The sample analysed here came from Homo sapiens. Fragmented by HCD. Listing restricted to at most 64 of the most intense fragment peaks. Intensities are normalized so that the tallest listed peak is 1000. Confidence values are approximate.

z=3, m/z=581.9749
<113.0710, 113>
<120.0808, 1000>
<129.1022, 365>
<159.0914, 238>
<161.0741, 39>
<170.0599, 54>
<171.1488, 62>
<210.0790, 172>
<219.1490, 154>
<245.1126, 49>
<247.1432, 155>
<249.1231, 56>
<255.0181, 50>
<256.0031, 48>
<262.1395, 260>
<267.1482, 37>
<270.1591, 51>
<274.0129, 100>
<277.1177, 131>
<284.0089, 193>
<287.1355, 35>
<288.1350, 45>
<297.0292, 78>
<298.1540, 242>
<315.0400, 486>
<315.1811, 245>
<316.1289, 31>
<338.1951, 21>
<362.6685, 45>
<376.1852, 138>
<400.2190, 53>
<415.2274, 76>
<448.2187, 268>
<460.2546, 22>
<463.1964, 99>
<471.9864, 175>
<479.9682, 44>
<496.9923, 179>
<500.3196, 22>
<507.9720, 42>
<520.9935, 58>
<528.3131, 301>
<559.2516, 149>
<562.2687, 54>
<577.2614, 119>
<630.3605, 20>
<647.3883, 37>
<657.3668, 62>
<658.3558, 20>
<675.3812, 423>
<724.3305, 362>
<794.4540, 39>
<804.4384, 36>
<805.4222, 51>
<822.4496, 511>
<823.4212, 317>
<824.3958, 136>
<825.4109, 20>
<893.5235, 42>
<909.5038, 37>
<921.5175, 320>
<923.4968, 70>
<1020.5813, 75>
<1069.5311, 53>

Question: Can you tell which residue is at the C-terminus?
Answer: Aspartate, i.e. D.

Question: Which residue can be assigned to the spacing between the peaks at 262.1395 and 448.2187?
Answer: The two peaks differ by 186.0792; this matches tryptophan (W), residue mass 186.0793.

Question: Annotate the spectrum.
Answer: 262.14 = y2 +KD, 448.22 = y3 +W, 577.26 = y4 +E, 724.33 = y5 +F, 362.67 = y5++, 1069.53 = y8 +FVV, 415.23 = b4, 528.31 = b5 +L, 675.38 = b6 +F, 338.20 = b6++, 822.45 = b7 +F, 921.52 = b8 +V, 1020.58 = b9 +V, 245.11 = y2-NH3, 559.25 = y4-H2O, 657.37 = b6-H2O, 658.36 = b6-NH3, 804.44 = b7-H2O, 805.42 = b7-NH3, 500.32 = a5, 647.39 = a6, 794.45 = a7, 893.52 = a8, 219.15 = int. FV-CO, 247.14 = int. FV, 249.12 = int. FE-CO, 277.12 = int. FE, 287.14 = int. SAQ, 288.14 = int. EW-CO, 315.18 = int. WK, 316.13 = int. EW, 376.19 = int. VFE, 400.22 = int. SAQL, 460.25 = int. AQLF, 463.20 = int. FEW, 562.27 = int. VFEW, 120.08 = imm. F, 159.09 = imm. W

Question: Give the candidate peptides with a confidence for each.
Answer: KSAQLFFVVFEWKD
How sure: 99%

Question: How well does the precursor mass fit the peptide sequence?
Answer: -0.2 ppm, based on a calculated m/z of 581.9750.

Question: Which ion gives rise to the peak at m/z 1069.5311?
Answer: What appears at m/z 1069.5311 is y8, namely the last 8 residues (FVVFEWKD), charge 1+.